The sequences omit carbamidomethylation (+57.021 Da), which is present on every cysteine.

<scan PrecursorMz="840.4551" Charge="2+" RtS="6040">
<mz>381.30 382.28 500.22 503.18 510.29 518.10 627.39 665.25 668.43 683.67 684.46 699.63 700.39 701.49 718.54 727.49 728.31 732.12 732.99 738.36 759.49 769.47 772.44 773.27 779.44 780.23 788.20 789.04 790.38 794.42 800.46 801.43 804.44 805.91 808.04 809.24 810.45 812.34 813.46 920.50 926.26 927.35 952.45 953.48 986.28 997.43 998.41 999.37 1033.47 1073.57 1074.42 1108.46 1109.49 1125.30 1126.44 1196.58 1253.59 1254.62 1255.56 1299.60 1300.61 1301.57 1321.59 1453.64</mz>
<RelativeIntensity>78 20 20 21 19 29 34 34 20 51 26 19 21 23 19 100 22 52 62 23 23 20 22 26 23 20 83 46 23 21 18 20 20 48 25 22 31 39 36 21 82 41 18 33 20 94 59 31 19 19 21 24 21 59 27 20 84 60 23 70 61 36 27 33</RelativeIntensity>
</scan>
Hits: {"LLSLGAQANFFHPEK[Label:13C(6)15N(2)]": "99%"}
PTMs: a heavy SILAC label on K15
Elemental formula: C72[13C]6H118N18[15N]2O21
Precursor error: +2.0 ppm
Backbone bonds with an ion: 11 of 14
Residues the ladder does not order: P13-K15
Peak assignments:
| m/z | ion |
|---|---|
| 381.30 | y3 |
| 518.10 | y4 |
| 665.25 | y5 |
| 812.34 | y6 |
| 926.26 | y7 |
| 997.43 | y8 |
| 1125.30 | y9 |
| 1196.58 | y10 |
| 1253.59 | y11 |
| 627.39 | y11(2+) |
| 683.67 | y12(2+) |
| 1453.64 | y13 |
| 727.49 | y13(2+) |
| 1299.60 | b12 |
| 500.22 | y4-18 |
| 794.42 | y6-18 |
| 1108.46 | y9-17 |
| 382.28 | y3 M+1 |
| 927.35 | y7 M+1 |
| 998.41 | y8 M+1 |
| 1109.49 | y9-17 M+1 |
| 1126.44 | y9 M+1 |
| 1254.62 | y11 M+1 |
| 1300.61 | b12 M+1 |

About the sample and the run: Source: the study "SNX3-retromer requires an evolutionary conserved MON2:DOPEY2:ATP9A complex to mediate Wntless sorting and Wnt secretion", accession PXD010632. Species of origin: Homo sapiens. Recorded for this sample: strain: RPE-1; material: cell lysate; extract: GFP nanotrap immunoprecipitation; silac channels: GFP (light), GFP-SNX3 (medium), GFP-SNX12 (heavy). Digestion was done with trypsin. MS instrument: LTQ Orbitrap Velos | fragmentation: CID. The fragment scans are low resolution (about ±0.5 m/z).